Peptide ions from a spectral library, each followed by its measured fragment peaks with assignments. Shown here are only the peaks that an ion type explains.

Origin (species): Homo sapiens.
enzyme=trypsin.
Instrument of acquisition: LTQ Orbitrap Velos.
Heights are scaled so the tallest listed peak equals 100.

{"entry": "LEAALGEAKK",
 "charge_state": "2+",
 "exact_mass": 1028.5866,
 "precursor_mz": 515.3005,
 "ms2": [[84.045, 4, "imm E-H2O"], [84.081, 16, "imm K-NH3"], [86.097, 100, "imm L/I"], [102.055, 12, "imm E"], [115.087, 2, "internal AA-CO"], [129.102, 40, "y1-H2O"], [130.086, 4, "y1-NH3"], [143.081, 1, "internal AA"], [147.113, 11, "y1"], [157.133, 2, "internal AL-CO"], [171.113, 3, "internal LG"], [173.092, 3, "internal EA-CO"], [185.128, 1, "internal AL"], [187.071, 4, "internal GE"], [200.139, 14, "internal AK"], [201.086, 4, "internal EA"], [215.139, 51, "a2"], [242.150, 1, "internal ALG"], [243.134, 39, "b2"], [256.166, 4, "internal AAL"], [257.197, 2, "y2-H2O"], [258.108, 7, "internal GEA"], [272.123, 4, "internal EAA"], [275.207, 9, "y2"], [300.155, 4, "internal LGE"], [314.170, 13, "b3"], [323.199, 4, "y6 2+"], [346.244, 11, "y3"], [357.213, 2, "a4"], [371.192, 5, "internal ALGE"], [385.211, 2, "b4"], [449.756, 1, "y9-H2O 2+"], [475.288, 2, "y4"], [532.308, 15, "y5"], [645.391, 11, "y6"], [716.428, 8, "y7"], [787.465, 18, "y8"], [916.510, 5, "y9"]]}
Reliability: firm, 99%

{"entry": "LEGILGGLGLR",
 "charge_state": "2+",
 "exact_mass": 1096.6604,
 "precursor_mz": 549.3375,
 "ms2": [[84.045, 3, "imm E-H2O"], [86.097, 100, "imm L/I"], [102.056, 8, "imm E"], [143.118, 18, "internal GI-CO"], [158.093, 3, "y1-NH3"], [171.113, 8, "internal GI"], [175.118, 13, "y1"], [187.071, 3, "internal EG"], [215.139, 34, "a2"], [228.135, 6, "internal LGG"], [243.134, 29, "b2"], [284.197, 2, "internal GIL"], [285.154, 4, "internal GGLG"], [300.155, 33, "b3"], [328.197, 3, "y3-NH3"], [345.221, 2, "y3"], [515.330, 3, "y5"], [555.318, 2, "y6-NH3"], [572.352, 41, "y6"], [685.436, 42, "y7"], [855.537, 31, "y9"], [984.576, 3, "y10"]]}
Reliability: firm, 99%